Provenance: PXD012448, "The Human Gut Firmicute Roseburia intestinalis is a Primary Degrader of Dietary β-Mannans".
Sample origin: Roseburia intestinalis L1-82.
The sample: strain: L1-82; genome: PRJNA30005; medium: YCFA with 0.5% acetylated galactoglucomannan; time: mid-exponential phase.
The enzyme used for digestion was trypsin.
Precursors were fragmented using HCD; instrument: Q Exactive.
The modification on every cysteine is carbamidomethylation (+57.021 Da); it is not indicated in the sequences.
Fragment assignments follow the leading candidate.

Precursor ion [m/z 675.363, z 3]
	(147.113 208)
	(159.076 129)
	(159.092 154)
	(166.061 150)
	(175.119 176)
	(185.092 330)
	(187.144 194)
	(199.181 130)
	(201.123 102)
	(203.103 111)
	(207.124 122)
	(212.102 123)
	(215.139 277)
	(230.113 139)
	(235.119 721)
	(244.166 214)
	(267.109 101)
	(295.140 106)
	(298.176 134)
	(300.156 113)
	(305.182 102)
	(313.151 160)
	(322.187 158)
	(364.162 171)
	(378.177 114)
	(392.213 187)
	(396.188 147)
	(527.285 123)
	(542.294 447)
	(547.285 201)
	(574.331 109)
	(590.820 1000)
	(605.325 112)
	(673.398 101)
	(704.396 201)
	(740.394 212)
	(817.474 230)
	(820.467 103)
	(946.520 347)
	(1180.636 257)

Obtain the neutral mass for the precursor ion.
Using (m/z − 1.00728) × 3, the mass is 2023.067 Da.

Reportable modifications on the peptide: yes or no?
Modifications to report: none.

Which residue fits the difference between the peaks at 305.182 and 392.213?
It works out to 87.031, which fits serine (S) (residue mass 87.032).

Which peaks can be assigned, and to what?
y1 +K (147.113) | y3 +GT (305.182) | y4 +S (392.213) | y6 +NV (605.325) | y7 +V (704.396) | y8 +I (817.474) | y9 +E (946.520) | y10^2 +H (542.294) | y11 +P (1180.636) | y11^2 (590.820) | y14^2 +IAD (740.394) | b3 +AGT (230.113) | b3-H2O (212.102) | b4-H2O (313.151) | b6-H2O (527.285) | int. GT (159.076) | int. TT-H2O (185.092) | int. TI-CO (187.144) | int. TT (203.103) | int. PH-CO (207.124) | int. TI (215.139) | int. PH (235.119) | int. HE (267.109) | int. IAD (300.156) | int. PHE (364.162)

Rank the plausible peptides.
AGTTTIIADPHEIVNVSGTK
Reliability: secure
Not ruled out: none close

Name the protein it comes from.
Adenine deaminase (adeC, A0AAQ2U9L2), residues 93 to 112 (shared; other genes: 1).

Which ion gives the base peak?
The ion observed at m/z 590.820 is y11^2. It represents the last 11 residues (PHEIVNVSGTK), charge 2+.

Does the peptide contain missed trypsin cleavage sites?
None were missed.

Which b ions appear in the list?
b3.